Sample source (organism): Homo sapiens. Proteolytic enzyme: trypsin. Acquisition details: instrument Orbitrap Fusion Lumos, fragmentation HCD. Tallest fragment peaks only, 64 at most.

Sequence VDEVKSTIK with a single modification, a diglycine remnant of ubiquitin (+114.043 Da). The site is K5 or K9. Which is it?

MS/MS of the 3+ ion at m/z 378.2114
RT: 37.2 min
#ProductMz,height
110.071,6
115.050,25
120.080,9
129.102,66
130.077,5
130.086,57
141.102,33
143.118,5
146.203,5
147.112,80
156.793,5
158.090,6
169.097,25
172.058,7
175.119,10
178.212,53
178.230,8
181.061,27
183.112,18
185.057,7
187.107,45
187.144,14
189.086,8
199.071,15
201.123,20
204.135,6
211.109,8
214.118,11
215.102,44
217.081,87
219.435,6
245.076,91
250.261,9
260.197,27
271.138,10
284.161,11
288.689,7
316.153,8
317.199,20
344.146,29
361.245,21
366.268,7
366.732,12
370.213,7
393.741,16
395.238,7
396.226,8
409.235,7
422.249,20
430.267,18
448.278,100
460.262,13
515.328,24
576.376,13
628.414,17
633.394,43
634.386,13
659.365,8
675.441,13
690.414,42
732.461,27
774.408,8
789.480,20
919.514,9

It is on K5, making the peptide VDEVK(gg)STIK. Modification at K5 explains y1+ at 147.112, y2+ at 260.197 and y4+ at 448.278; modification at K9 does not.

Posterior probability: 99%
Peak labels:
y1+ 147.11
y2+ 260.20
y3+ 361.25
y4+ 448.28
y5+ 690.41
y6+ 789.48
y6++ 395.24
b2+ 215.10
b3+ 344.15
y1-H2O+ 129.10
y1-NH3+ 130.09
y4-H2O+ 430.27
a2+ 187.11
a3+ 316.15